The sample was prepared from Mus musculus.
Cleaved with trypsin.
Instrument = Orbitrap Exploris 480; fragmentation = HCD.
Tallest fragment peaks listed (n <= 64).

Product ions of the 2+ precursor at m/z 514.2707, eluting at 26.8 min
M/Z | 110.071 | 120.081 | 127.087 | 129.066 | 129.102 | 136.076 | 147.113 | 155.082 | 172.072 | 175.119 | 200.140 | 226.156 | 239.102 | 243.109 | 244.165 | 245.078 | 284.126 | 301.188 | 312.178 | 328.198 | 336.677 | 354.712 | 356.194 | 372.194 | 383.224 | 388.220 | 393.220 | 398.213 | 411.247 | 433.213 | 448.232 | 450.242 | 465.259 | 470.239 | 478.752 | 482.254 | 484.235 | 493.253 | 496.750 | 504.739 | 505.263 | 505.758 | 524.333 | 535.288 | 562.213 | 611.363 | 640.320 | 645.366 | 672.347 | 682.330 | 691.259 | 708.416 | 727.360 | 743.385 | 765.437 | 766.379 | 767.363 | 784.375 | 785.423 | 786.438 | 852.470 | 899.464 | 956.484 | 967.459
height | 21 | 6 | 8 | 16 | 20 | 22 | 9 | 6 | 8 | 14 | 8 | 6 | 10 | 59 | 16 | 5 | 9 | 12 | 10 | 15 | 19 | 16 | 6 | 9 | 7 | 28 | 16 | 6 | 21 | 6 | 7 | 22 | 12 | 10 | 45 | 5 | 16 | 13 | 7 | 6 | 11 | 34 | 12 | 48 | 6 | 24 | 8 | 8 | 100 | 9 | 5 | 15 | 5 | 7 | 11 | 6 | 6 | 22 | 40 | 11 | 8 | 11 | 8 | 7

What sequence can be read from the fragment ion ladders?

The neutral mass of the precursor (m/z 514.2707, 2+) is 1026.527 Da.

y ladder as read from the C-terminus, with water plus a proton (19.018) as the base:
y1 147.113: +128.095 = K
y2 244.165: +97.052 = P
y3 301.188: +57.023 = G
y4 388.220: +87.032 = S
y5 535.288: +147.068 = F
y6 672.347: +137.059 = H
Final y -> MH+: 355.19 = an unread stretch

b series, reading in from the N-terminus, initial value a proton (1.007):
b ion 129.066: +128.059 = maybe Q, or A + G; order not shown
b ion 243.109: +114.043 = N
b ion 356.194: +113.085 = L/I
b ion 493.253: +137.059 = H
b ion 640.320: +147.067 = F
b ion 727.360: +87.040 = S
b ion 784.375: +57.015 = G
Remainder from the last b ion to MH+ minus water: 225.15 = maybe K + P; order not shown

Result: <gap 128.059>NLHFSGPK, incomplete where a mass is shown. Leu and Ile weigh the same, so both are written L.

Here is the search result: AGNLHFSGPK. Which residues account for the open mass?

- AG: calculated 128.059, observed 128.059
The peptide's calculated mass is 1026.525 Da.

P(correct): 99%
Peak labels: y1+ (147.113); y2+ (244.165); y3+ (301.188); y4+ (388.220); y5+ (535.288); y6+ (672.347); y6++ (336.677); y7++ (393.220); y8++ (450.242); y9++ (478.752); b2+ (129.066); b3+ (243.109); b4+ (356.194); b5+ (493.253); b6+ (640.320); b7+ (727.360); b8+ (784.375); y1-H2O+ (129.102); y2-H2O+ (226.156); y9-NH3++ (470.239); a4+ (328.198); a5+ (465.259); p-H2O++ (505.263); p-NH3++ (505.758); int(GP-CO) (127.087); int(GP) (155.082); int(GN) (172.072); Imm-H (110.071); Imm-F (120.081)